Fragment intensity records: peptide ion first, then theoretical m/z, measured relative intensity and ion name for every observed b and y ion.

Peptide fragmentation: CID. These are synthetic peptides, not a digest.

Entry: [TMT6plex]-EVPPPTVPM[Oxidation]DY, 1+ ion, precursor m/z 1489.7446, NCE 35
458.281(50) "b2+"|541.196(40) "y4+"|555.334(30) "b3+"|652.387(10) "b4+"|838.365(40) "y7+"|
850.487(70) "b6+"|935.418(90) "y8+"|949.556(510) "b7+"|1032.471(1000) "y9+"|1131.539(70) "y10+"|
1193.644(10) "b9+"|1308.671(190) "b10+"

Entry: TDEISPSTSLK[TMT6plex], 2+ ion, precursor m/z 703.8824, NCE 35
217.082(40) "b2+"|346.124(140) "b3+"|376.276(170) "y1+"|431.266(160) "y6++"|459.209(120) "b4+"|
474.782(110) "y7++"|489.360(110) "y2+"|531.324(30) "y8++"|546.241(220) "b5+"|576.392(150) "y3+"|
595.845(60) "y9++"|643.293(30) "b6+"|653.359(40) "y10++"|677.440(110) "y4+"|730.325(20) "b7+"|
764.472(50) "y5+"|831.373(50) "b8+"|861.524(1000) "y6+"|918.405(40) "b9+"|948.556(550) "y7+"|
1031.489(70) "b10+"|1061.640(50) "y8+"

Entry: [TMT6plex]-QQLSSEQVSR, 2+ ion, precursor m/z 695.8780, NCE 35
262.151(67) "y2+"|358.229(539) "b1+"|361.219(48) "y3+"|396.696(19) "y7++"|486.287(692) "b2+"|
489.278(961) "y4+"|517.267(10) "y9++"|599.371(817) "b3+"|618.321(135) "y5+"|686.403(1000) "b4+"|
705.353(183) "y6+"|773.435(269) "b5+"|792.385(750) "y7+"|902.478(914) "b6+"|905.469(606) "y8+"|
1030.537(615) "b7+"|1033.527(885) "y9+"|1129.605(500) "b8+"|1216.637(336) "b9+"

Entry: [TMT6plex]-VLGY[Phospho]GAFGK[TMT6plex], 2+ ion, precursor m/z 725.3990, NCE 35
329.239(820) "b1+"|376.276(170) "y1+"|433.297(420) "y2+"|442.323(590) "b2+"|499.344(240) "b3+"|
561.283(90) "y8++"|580.366(390) "y3+"|651.403(130) "y4+"|708.424(390) "y5+"|742.374(160) "b4+"|
799.395(100) "b5+"|870.432(250) "b6+"|951.454(180) "y6+"|1008.475(910) "y7+"|1017.501(280) "b7+"|
1074.522(160) "b8+"|1121.559(1000) "y8+"